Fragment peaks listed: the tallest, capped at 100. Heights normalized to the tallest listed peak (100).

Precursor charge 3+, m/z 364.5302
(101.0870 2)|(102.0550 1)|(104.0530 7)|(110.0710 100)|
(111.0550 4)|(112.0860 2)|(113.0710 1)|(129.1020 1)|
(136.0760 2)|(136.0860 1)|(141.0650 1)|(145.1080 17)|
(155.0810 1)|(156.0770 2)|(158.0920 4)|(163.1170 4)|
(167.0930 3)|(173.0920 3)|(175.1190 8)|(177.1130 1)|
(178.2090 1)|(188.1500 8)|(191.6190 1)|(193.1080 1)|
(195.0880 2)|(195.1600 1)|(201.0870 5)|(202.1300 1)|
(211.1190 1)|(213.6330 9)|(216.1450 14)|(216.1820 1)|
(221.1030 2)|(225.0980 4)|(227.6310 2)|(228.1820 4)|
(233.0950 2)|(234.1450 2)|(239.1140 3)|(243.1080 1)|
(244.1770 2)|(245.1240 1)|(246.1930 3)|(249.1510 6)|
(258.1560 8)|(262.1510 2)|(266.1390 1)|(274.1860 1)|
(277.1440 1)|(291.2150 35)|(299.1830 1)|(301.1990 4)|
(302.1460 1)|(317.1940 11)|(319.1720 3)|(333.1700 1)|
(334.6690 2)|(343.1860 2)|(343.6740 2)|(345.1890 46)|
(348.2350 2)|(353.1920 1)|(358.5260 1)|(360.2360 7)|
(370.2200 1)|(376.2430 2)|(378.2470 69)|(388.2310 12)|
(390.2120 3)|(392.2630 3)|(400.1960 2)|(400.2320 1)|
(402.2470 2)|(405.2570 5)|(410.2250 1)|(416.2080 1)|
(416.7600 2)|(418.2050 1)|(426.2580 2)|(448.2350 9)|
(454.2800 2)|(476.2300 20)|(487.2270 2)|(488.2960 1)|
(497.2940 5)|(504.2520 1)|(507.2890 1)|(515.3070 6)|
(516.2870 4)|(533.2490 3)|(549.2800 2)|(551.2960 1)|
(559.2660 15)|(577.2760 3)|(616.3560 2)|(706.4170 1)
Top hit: [iTRAQ4plex]-AEMTHSK[iTRAQ4plex]
Reliability: almost certain, 99%
Next best: nothing close
Elemental formula: C40[13C]6H78N12[15N]2O14S; Theoretical neutral mass: 1090.5685 Da; Precursor error: +0.3 ppm; Matched intensity: 72%; Protein's organism: Mus musculus; Residues whose order the peaks leave open: none
Fragment annotation:
| m/z | ion |
|---|---|
| 102.06 | immonium E |
| 104.05 | immonium M |
| 110.07 | immonium H |
| 145.11 | intact tag |
| 188.15 | a1 |
| 211.12 | int TH-CO |
| 216.15 | b1 |
| 221.10 | int TH-H2O |
| 225.10 | int HS |
| 233.10 | int MT |
| 239.11 | int TH |
| 249.15 | y3-H2O++ |
| 258.16 | y3++ |
| 274.19 | y1-NH3 |
| 291.22 | y1 |
| 317.19 | a2 |
| 345.19 | b2 |
| 358.53 | precursor-H2O+++ |
| 360.24 | y2-H2O |
| 378.25 | y2 |
| 448.24 | a3 |
| 476.23 | b3 |
| 497.29 | y3-H2O |
| 515.31 | y3 |
| 549.28 | a4 |
| 559.27 | b4-H2O |
| 577.28 | b4 |
| 616.36 | y4 |

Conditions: Material from Mus musculus was analysed. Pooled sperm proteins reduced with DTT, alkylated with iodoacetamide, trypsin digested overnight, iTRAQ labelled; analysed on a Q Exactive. Experimental condition: material: sperm; itraq mix: Cmtm4 knockout and wild type. Protein digestion was performed with trypsin. Run on Q Exactive.